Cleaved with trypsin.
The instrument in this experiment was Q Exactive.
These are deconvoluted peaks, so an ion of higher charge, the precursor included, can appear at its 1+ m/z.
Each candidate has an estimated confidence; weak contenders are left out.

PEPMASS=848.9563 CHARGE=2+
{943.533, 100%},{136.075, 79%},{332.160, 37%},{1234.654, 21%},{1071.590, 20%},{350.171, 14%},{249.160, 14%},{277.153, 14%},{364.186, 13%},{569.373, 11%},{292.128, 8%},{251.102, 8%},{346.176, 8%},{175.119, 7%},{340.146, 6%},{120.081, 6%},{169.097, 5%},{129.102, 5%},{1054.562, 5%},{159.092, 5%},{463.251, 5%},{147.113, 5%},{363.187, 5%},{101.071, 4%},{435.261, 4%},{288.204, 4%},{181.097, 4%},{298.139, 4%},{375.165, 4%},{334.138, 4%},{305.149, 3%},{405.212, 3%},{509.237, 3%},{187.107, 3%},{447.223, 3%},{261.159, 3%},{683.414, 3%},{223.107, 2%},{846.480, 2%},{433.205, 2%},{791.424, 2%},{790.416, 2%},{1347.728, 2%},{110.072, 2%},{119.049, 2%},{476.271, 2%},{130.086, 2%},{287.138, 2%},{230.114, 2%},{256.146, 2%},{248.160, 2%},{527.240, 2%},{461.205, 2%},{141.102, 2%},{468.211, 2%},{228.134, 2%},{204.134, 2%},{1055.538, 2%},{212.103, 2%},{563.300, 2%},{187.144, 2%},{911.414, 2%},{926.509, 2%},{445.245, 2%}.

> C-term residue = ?
Residue: arginine (R).

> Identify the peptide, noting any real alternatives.
VSYLYQPYNPAILR (high)

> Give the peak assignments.
175.119 y_1+; 288.204 y_2+; 569.373 y_5+; 683.414 y_6+; 846.480 y_7+; 943.533 y_8+; 1071.590 y_9+; 1234.654 y_10+; 1347.728 y_11+; 187.107 b_2+; 350.171 b_3+; 463.251 b_4+; 926.509 y_8-NH3+; 1054.562 y_9-NH3+; 790.416 y_13-H2O++; 169.097 b_2-H2O+; 332.160 b_3-H2O+; 445.245 b_4-H2O+; 435.261 a_4+; 212.103 int NP; 223.107 int SY-CO; 249.160 int YL-CO; 251.102 int SY; 277.153 int YL; 292.128 int YQ; 346.176 int SYL-H2O; 364.186 int SYL; 375.165 int PYN; 405.212 int LYQ; 101.071 immonium Q; 136.075 immonium Y

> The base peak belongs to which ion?
The peak at m/z 943.533 belongs to y_8+, i.e. the last 8 residues (PYNPAILR), charge 1+.